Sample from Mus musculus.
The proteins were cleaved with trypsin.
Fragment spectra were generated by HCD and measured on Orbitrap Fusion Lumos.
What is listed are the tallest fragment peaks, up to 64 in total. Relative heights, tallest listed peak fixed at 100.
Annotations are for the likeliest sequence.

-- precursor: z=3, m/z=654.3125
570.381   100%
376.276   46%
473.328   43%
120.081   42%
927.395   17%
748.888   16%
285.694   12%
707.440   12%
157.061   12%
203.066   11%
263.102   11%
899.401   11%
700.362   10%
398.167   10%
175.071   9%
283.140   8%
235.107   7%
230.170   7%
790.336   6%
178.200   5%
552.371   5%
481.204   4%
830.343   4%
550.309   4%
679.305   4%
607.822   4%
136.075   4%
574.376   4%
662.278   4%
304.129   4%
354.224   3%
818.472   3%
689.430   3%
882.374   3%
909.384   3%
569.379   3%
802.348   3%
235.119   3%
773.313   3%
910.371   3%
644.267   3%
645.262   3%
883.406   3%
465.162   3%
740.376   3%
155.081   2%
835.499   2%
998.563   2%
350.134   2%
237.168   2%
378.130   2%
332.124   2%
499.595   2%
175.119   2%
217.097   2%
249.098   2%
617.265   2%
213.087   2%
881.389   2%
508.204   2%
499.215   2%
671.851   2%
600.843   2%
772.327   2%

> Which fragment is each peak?
376.276 is y_1 +K[TMT6plex] | 473.328 is y_2 +P | 237.168 is y_2(2+) | 570.381 is y_3 +P | 285.694 is y_3(2+) | 707.440 is y_4 +H | 354.224 is y_4(2+) | 835.499 is y_5 +Q | 998.563 is y_6 +Y | 550.309 is y_7(2+) +T | 607.822 is y_8(2+) +D | 671.851 is y_9(2+) +Q | 700.362 is y_10(2+) +G | 748.888 is y_11(2+) +P | 203.066 is b_2 +SD | 350.134 is b_3 +F | 465.162 is b_4 +D | 552.371 is y_3-H2O | 689.430 is y_4-H2O | 818.472 is y_5-NH3 | 740.376 is y_11-NH3(2+) | 332.124 is b_3-H2O | 175.071 is a_2 | 155.081 is int(PG) | 213.087 is int(DP) | 235.107 is int(DF-CO) | 235.119 is int(HP) | 263.102 is int(DF) | 283.140 is int(PGQ) | 378.130 is int(DFD) | 398.167 is int(DPGQ) | 499.215 is int(PGQDT) | 508.204 is int(QDTY) | 662.278 is int(PGQDTY) | 120.081 is imm F | 136.075 is imm Y | 230.170 is cleaved tag

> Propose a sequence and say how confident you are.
{"SDFDPGQDTYQHPPK[TMT6plex]": "very strong"}

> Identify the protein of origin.
Aconitate hydratase, mitochondrial (Aco2, Q99KI0), residues 535 to 549.

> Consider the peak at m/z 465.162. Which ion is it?
m/z 465.162 is identified as b_4, representing the first 4 residues (SDFD), charge 1+.

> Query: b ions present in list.
b2, b3 and b4.